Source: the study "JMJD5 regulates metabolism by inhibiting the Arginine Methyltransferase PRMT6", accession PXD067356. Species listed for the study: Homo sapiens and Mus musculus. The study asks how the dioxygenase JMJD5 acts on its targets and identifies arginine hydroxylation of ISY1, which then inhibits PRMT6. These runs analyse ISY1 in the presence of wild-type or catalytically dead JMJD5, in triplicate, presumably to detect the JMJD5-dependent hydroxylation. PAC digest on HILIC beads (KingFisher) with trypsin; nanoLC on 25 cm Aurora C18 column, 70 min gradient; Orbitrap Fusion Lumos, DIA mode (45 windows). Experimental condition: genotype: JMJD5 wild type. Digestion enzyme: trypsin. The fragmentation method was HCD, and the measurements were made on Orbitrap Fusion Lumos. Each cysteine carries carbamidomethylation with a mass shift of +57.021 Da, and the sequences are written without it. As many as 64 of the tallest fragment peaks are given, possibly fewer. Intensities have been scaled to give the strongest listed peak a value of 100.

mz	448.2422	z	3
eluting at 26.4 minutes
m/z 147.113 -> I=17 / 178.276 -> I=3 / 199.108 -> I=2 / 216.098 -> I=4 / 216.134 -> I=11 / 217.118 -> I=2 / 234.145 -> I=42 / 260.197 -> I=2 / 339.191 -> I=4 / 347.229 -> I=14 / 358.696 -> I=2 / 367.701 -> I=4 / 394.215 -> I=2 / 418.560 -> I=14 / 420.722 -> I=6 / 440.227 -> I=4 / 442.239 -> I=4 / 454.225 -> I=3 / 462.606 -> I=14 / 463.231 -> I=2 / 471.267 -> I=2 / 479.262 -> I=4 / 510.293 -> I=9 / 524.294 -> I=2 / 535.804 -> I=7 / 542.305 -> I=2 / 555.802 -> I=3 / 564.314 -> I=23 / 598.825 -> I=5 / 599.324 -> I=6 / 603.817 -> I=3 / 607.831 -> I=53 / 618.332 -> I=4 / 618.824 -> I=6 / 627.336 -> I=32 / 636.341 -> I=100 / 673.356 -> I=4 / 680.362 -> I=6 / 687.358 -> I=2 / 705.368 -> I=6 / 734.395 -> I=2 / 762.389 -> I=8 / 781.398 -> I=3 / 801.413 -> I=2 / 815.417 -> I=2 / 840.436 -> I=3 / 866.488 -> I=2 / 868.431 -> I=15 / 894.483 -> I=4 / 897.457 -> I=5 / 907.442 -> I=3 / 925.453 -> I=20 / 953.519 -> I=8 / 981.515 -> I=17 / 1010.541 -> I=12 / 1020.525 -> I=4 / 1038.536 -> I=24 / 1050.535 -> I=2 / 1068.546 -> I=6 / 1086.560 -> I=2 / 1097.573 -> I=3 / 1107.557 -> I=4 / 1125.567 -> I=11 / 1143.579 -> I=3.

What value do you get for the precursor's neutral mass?
By the relation M = (m/z − 1.00728) × 3, M is 1341.705 Da.

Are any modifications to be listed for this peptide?
No reportable modification.

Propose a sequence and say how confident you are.
AGSGLRQYYLSK (0.99)

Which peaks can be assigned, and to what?
147.11: y1; 234.15: y2; 347.23: y3; 510.29: y4; 673.36: y5; 801.41: y6; 479.26: y7++; 535.80: y8++; 564.31: y9++; 607.83: y10++; 636.34: y11++; 216.10: b3; 542.31: b6; 216.13: y2-H2O; 217.12: y2-NH3; 555.80: y9-NH3++; 598.83: y10-H2O++; 627.34: y11-H2O++; 524.29: b6-H2O; 815.42: b8-H2O; 442.24: precursor-H2O+++; 599.32: y10-H2O++ isotope

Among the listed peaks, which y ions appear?
y1, y2, y3, y4, y5, y6, y7, y8, y9, y10 and y11.

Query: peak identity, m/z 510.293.
Peak m/z 510.293 -> y4: the last 4 residues (YLSK), charge 1+.

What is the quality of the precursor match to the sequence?
We calculate m/z 448.2420, so the error is +0.5 ppm.

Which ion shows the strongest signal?
m/z 636.341: y11++, the last 11 residues (GSGLRQYYLSK), charge 2+.